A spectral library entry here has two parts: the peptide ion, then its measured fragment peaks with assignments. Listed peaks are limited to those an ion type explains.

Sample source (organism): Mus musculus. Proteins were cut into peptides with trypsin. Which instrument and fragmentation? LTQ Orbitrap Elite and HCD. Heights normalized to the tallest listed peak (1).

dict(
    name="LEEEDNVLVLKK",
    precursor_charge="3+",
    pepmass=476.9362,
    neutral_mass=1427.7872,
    mz=[129.102,130.086,147.113,185.164,213.159,215.139,231.095,241.081,242.186,243.134,259.092,275.207,300.727,372.178,388.291,407.282,464.793,487.360,520.314,529.315,584.832,593.836,600.443,616.247,649.353,658.359,699.506,712.281,713.262,730.288,812.323,813.552,829.355,928.580,1057.618],
    int=[0.44,0.10,0.19,0.11,0.08,0.92,0.06,0.16,0.19,0.60,0.13,0.26,0.11,0.08,0.42,0.06,0.09,0.67,0.10,0.16,0.88,1.00,0.96,0.10,0.73,0.77,0.09,0.06,0.09,0.30,0.10,0.08,0.16,0.15,0.07],
    ann=["y1-18","y1-17","y1","internal-VL-28","internal-VL","a2","internal-EE-28","internal-EE-18","internal-LK","b2","internal-EE","y2","y5(2+)","b3","y3","y7(2+)","y8(2+)","y4","y9-18(2+)","y9(2+)","y10-18(2+)","y10(2+)","y5","b5","y11-18(2+)","y11(2+)","y6","b6-18","b6-17","b6","b7-17","y7","b7","y8","y9"]
)
ID confidence: 0.99

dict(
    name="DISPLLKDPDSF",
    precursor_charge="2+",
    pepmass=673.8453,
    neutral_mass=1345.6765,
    mz=[120.081,166.085,201.123,229.118,253.118,298.174,316.149,507.270,516.272,559.789,821.406,934.485,1031.530],
    int=[0.15,0.11,0.39,0.38,0.15,0.14,0.20,0.13,1.00,0.23,0.30,0.15,0.30],
    ann=["immonium F","y1","a2","b2","y2","internal-ISP","b3","y9-18(2+)","y9(2+)","y10(2+)","y7","y8","y9"]
)
ID confidence: 0.99